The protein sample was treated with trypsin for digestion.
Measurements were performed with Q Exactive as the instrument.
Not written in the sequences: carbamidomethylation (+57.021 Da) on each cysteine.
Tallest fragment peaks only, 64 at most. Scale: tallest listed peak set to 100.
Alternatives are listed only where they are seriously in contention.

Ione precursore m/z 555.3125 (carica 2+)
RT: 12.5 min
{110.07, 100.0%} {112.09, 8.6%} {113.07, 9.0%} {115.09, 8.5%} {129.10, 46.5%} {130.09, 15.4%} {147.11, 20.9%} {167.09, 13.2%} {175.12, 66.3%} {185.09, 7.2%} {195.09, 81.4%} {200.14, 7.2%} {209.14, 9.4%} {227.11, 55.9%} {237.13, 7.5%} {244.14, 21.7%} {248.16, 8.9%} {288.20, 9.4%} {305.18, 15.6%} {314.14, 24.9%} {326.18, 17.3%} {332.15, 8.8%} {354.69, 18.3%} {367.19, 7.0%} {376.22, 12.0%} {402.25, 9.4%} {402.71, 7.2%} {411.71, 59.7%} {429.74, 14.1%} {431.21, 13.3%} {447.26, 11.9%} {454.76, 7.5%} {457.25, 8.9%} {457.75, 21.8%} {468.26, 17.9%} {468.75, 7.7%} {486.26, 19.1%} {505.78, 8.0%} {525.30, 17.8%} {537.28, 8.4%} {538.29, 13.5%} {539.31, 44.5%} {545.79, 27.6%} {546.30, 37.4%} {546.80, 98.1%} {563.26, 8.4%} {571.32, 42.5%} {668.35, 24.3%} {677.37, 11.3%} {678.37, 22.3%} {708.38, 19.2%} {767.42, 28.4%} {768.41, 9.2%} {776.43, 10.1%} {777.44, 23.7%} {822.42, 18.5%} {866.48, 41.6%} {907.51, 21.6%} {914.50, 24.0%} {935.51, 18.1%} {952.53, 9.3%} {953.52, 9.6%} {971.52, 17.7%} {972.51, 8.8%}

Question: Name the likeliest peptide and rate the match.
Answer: SRVVEHNIR, secure

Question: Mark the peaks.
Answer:
m/z 110.07: immonium H
m/z 112.09: immonium R-NH3
m/z 175.12: y1
m/z 227.11: b2-NH3
m/z 244.14: b2
m/z 288.20: y2
m/z 326.18: b3-NH3
m/z 354.69: b6 2+
m/z 402.25: y3
m/z 402.71: b7-H2O 2+
m/z 411.71: b7 2+
m/z 468.26: b8 2+
m/z 539.31: y4
m/z 546.80: precursor-NH3 2+
m/z 571.32: b5
m/z 668.35: y5
m/z 708.38: b6
m/z 767.42: y6
m/z 822.42: b7
m/z 866.48: y7
m/z 907.51: a8
m/z 935.51: b8

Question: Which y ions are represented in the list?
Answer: y1, y2, y3, y4, y5, y6 and y7.

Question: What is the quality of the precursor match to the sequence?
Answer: That is an error of +0.3 ppm, since the calculated m/z is 555.3123.

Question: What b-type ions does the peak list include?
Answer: b2, b5, b6, b7 and b8.